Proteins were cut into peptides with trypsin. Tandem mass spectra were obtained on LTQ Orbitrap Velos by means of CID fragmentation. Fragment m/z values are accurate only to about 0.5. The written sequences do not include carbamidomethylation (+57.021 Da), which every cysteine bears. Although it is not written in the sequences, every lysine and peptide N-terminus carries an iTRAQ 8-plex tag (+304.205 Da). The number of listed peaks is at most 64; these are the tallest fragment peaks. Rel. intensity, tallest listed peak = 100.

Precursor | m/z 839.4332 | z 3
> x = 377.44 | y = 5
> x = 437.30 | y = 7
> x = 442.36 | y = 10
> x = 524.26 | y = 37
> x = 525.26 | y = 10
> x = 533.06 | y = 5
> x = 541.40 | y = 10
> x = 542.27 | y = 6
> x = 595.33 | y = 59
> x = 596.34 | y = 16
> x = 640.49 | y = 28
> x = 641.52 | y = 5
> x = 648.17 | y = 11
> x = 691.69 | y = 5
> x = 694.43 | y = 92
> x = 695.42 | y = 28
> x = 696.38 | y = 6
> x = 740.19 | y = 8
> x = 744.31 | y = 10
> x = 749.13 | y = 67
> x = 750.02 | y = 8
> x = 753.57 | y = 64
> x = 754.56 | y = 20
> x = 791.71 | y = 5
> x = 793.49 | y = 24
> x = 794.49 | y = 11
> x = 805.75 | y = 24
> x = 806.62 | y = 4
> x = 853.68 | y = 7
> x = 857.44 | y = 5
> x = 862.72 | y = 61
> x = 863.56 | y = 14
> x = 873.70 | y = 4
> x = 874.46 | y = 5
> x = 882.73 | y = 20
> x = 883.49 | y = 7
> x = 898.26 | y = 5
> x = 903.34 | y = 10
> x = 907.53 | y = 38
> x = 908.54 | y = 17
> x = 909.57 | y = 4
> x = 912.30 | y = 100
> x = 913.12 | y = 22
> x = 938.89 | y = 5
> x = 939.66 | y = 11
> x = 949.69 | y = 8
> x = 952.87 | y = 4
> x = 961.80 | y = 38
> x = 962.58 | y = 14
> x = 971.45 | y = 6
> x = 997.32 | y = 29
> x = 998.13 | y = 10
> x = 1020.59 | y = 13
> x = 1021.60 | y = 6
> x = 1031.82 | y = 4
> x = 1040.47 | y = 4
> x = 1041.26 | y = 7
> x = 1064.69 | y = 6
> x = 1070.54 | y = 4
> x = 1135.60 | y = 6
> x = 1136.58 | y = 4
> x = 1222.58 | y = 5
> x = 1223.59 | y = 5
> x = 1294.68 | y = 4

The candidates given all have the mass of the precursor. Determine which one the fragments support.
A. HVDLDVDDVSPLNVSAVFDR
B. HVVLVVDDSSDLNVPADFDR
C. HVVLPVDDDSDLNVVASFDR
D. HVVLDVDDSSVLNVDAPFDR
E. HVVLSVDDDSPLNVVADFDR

Answer: C (HVVLPVDDDSDLNVVASFDR).

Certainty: 0.99
Peak identities: 377.44 b4++, 437.30 y3+, 442.36 b1+, 524.26 y4+, 525.26 y4+ M+1, 533.06 b7++, 541.40 b2+, 595.33 y5+, 596.34 y5+ M+1, 640.49 b3+, 641.52 b3+ M+1, 648.17 b9++, 694.43 y6+, 695.42 y6+ M+1, 749.13 b11++, 753.57 b4+, 754.56 b4+ M+1, 793.49 y7+, 794.49 y7+ M+1, 805.75 b12++, 862.72 b13++, 882.73 y16++, 907.53 y8+, 908.54 y8+ M+1, 912.30 b14++, 949.69 b6+, 961.80 b15++, 997.32 b16++, 1020.59 y9+, 1021.60 y9+ M+1, 1064.69 b7+, 1135.60 y10+, 1136.58 y10+ M+1, 1222.58 y11+, 1223.59 y11+ M+1, 1294.68 b9+